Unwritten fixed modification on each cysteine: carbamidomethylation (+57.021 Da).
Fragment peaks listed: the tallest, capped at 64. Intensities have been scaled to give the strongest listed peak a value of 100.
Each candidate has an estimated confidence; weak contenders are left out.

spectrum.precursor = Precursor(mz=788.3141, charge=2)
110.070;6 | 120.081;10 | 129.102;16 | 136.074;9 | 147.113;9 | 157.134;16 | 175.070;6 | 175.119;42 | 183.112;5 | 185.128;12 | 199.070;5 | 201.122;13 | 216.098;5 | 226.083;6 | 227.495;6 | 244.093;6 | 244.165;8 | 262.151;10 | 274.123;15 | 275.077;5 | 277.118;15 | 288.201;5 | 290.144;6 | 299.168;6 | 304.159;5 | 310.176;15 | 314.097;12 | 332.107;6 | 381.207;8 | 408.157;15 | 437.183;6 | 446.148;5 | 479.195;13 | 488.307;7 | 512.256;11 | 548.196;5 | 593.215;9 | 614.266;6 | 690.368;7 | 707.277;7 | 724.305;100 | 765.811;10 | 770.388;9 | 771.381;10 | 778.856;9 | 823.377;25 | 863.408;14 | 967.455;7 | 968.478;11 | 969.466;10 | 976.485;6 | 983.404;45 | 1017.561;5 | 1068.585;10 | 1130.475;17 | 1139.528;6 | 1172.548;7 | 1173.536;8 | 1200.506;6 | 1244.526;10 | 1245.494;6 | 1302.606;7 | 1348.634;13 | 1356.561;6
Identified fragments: y1 175.119, y2 304.159, y5 724.305, y6 823.377, y7 983.404, y8 1130.475, y9 1244.526, b3 332.107, b4 446.148, b5 593.215, y5-NH3 707.277, b3-H2O 314.097, a2 175.070, int. EN-CO 216.098, int. EN-H2O 226.083, int. EN 244.093, immonium F 120.081, immonium Y 136.074
Interpretation: DSENFCVPCYER
How sure: 99%
Theoretical neutral mass: 1574.6130 Da | Error: +0.4 ppm | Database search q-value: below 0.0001 | Protein: Four and a half LIM domains protein 2 (FHL2, Q2KI95) | Observed mass: 1574.614 Da | Residues whose order the peaks leave open: D1-E3, P8-Y10

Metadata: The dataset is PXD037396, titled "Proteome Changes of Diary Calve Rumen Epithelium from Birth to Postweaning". The sample was sourced from Bos taurus. Sample conditions: strain: Holstein; material: rumen epithelium. For digestion, trypsin was used. Mass spectrometer: Q Exactive HF. Fragmentation method: HCD.